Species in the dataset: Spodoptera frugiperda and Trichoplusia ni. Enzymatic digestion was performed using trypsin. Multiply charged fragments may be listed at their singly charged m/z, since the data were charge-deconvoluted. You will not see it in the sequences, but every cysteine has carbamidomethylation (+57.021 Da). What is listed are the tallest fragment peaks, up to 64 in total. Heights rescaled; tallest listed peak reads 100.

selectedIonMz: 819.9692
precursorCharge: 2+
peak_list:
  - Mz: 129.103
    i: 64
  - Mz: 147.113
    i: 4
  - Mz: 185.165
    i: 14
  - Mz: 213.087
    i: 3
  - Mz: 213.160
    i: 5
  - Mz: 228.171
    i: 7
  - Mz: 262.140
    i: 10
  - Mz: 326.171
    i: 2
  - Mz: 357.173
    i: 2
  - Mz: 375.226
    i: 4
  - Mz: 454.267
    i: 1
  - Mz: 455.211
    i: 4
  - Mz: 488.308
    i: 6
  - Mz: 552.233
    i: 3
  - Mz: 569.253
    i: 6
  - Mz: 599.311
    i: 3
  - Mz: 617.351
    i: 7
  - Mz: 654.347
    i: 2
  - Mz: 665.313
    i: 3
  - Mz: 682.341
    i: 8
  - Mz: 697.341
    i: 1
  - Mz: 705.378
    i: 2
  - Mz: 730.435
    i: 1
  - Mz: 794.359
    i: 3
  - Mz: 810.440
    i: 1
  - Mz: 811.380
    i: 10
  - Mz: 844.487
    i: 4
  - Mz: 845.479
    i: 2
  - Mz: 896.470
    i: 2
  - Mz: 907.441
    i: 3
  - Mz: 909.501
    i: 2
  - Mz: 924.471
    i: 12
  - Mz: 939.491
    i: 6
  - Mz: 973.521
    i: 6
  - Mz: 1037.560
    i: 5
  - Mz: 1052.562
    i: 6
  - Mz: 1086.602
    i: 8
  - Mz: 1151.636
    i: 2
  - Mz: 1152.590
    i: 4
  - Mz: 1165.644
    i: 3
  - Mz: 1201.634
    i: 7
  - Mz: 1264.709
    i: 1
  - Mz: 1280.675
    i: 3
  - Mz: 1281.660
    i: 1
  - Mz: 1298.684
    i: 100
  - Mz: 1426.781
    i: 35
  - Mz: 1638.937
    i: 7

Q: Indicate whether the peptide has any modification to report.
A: No, none.

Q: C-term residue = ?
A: K (lysine).

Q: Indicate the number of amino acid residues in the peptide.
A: Residue count: 14.

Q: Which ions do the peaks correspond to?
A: y1-H2O+ at 129.103, y1+ at 147.113, a2+ at 185.165, internal PD at 213.087, b2+ at 213.160, internal VK at 228.171, y2+ at 262.140, internal PDI at 326.171, y3+ at 375.226, internal KPDI at 454.267, internal PDIE at 455.211, y4+ at 488.308, internal PDIEN at 569.253, y5+ at 617.351, internal PDIENI at 682.341, y12-NH3++ at 705.378, y6+ at 730.435, b8+ at 909.501, y8+ at 973.521, y9+ at 1086.602, b10+ at 1151.636, y10+ at 1201.634, b11+ at 1264.709, y11-H2O+ at 1280.675, y11-NH3+ at 1281.660, y11+ at 1298.684, y12+ at 1426.781, p+ at 1638.937

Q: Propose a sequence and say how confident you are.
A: IVKPDIENIELIDK, probability 99%

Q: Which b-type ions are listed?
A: b2, b8, b10 and b11.